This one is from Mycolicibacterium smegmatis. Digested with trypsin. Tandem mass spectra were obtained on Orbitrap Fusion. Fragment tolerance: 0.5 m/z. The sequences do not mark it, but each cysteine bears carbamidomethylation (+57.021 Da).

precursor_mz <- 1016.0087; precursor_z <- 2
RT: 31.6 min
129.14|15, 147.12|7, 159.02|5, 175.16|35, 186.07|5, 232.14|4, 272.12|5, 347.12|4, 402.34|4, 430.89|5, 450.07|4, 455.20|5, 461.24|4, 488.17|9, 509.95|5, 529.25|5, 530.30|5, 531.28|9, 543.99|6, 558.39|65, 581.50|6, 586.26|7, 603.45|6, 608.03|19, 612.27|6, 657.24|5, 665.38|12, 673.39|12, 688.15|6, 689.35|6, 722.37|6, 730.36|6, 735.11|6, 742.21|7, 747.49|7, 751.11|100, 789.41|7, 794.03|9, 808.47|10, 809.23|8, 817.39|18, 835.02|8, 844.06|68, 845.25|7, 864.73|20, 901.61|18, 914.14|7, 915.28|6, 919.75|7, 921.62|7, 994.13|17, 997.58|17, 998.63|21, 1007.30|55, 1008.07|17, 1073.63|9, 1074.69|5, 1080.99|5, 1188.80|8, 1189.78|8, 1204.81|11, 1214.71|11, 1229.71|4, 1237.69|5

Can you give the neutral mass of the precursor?
With 1.00728 as the proton mass, (m/z − 1.00728) × 2 = 2030.003 Da.

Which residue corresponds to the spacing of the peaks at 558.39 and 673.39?
The two peaks differ by 115.00; this matches aspartate (D), residue mass 115.03.

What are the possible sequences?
{"TKDADGNDTVVLEDGGIRR": 0.99}

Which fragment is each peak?
175.16 [y1], 531.28 [b5], 558.39 [y5], 608.03 [y11 2+], 665.38 [y12 2+], 673.39 [y6], 722.37 [y13 2+], 751.11 [y14 2+], 789.41 [a8], 808.47 [y15 2+], 817.39 [b8], 835.02 [y16-H2O 2+], 844.06 [y16 2+], 901.61 [y17 2+], 997.58 [y9-NH3], 1007.30 [p-H2O 2+], 1214.71 [y11], 1229.71 [b12]

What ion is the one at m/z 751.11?
m/z 751.11: y14 2+, the last 14 residues (GNDTVVLEDGGIRR), charge 2+.